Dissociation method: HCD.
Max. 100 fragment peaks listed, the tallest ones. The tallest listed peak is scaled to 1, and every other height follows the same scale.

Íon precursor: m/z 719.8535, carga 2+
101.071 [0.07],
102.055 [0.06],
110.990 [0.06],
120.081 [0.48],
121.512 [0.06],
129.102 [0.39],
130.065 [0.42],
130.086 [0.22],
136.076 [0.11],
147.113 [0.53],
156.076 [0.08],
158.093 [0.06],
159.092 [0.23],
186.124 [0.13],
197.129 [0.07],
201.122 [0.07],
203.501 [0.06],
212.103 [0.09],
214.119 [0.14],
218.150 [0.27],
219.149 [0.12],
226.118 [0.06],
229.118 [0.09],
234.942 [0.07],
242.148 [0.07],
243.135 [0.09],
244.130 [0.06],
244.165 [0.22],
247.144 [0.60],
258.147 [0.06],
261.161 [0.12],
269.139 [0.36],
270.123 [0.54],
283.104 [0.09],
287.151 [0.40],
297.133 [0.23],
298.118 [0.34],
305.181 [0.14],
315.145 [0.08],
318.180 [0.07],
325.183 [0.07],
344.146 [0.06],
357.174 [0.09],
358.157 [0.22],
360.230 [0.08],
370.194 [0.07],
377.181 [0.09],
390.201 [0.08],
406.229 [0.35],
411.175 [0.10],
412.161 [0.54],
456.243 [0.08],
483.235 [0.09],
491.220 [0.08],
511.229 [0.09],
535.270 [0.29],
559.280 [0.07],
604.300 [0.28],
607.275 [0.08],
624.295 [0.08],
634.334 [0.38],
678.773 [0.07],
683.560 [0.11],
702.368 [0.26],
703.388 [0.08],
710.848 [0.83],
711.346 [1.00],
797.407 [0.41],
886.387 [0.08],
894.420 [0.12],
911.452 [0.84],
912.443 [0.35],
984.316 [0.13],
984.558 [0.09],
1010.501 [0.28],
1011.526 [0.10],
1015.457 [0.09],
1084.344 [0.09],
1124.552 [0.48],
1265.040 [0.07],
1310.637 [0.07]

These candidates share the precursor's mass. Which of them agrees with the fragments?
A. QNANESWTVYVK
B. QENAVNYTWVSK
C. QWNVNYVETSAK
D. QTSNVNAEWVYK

C fits best.

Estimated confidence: 0.99
Fragment annotation:
147.11	y1
218.15	y2
305.18	y3
406.23	y4
535.27	y5
634.33	y6
797.41	y7
911.45	y8
1010.50	y9
1124.55	y10
1310.64	y11
315.15	b2
129.10	y1-18
130.09	y1-17
201.12	y2-17
390.20	y7-18^2+
894.42	y8-17
297.13	b2-18
298.12	b2-17
411.18	b3-18
412.16	b3-17
511.23	b4-17
624.30	b5-18
1015.46	b8-18
101.07	a1
287.15	a2
710.85	parent-18^2+
711.35	parent-17^2+
186.12	internal NV-28
214.12	internal NV
229.12	internal VE
377.18	internal VNY
102.06	E immonium
136.08	Y immonium
159.09	W immonium